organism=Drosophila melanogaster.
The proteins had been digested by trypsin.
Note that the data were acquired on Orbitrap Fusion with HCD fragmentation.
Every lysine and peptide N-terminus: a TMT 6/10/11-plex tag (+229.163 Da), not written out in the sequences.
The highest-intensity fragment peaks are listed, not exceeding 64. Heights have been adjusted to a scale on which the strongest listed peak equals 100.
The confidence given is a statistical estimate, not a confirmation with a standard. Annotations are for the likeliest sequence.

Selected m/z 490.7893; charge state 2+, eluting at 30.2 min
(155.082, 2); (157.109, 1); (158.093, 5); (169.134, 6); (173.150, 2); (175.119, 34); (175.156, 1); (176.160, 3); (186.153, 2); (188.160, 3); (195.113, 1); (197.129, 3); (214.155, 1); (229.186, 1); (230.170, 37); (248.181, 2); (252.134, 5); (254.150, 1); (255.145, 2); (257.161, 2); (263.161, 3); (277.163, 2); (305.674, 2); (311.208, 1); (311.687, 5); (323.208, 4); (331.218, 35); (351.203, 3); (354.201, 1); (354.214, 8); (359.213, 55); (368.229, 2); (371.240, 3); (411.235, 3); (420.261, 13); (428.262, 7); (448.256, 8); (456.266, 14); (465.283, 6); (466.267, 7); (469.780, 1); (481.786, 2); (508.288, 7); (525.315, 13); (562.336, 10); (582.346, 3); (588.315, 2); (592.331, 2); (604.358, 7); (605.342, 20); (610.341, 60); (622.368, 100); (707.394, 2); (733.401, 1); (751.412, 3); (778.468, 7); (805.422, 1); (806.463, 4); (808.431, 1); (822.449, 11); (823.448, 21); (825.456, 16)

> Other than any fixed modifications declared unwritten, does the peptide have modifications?
No, nothing to report.

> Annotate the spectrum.
y1 = 175.119 | y3 = 371.240 | y4 = 428.262 | y5 = 525.315 | y5^2 = 263.161 | y6 = 622.368 | y6^2 = 311.687 | b1 = 359.213 | b2 = 456.266 | b4 = 610.341 | b5 = 707.394 | b6 = 806.463 | y1-H2O = 157.109 | y1-NH3 = 158.093 | y2-NH3 = 257.161 | y3-NH3 = 354.214 | y4-NH3 = 411.235 | y5-NH3 = 508.288 | y6-NH3 = 605.342 | b4-H2O = 592.331 | a1 = 331.218 | a4 = 582.346 | a6 = 778.468 | prec-H2O^2 = 481.786 | internal PG = 155.082 | internal PV-CO = 169.134 | internal PP = 195.113 | internal PV = 197.129 | internal PPG = 252.134 | internal GPV = 254.150 | internal PGPV = 351.203 | internal PPGPV = 448.256 | tag ion = 230.170

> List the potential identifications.
EPPGPVR
Confidence: high, 99%

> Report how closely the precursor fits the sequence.
Theoretical m/z 490.7900; mass error -1.3 ppm.

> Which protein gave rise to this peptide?
Neurexin-4 (Nrx-IV, Q94887), residues 905 to 911 (not unique: other genes encoding it, 1).

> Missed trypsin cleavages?
The peptide contains none.